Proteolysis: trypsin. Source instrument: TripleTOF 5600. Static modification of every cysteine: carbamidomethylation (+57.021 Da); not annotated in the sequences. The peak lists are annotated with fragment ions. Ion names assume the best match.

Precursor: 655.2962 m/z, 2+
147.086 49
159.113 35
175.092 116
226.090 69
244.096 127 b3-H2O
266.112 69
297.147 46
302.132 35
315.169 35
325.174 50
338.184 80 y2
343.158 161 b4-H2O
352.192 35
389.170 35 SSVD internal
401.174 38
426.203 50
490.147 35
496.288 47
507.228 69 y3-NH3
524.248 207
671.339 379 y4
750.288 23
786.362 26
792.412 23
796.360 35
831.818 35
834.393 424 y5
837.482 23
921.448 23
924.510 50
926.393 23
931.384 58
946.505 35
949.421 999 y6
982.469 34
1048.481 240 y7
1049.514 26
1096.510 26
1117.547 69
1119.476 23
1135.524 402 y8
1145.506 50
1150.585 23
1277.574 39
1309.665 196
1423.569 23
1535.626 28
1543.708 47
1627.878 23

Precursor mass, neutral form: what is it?
First m/z − 1.00728, then × 2: 1308.578 Da.

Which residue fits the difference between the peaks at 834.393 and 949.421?
A gap of 115.028 fits aspartate (D), residue mass 115.027.

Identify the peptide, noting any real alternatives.
SSSVDYFWYR
ID confidence: 0.99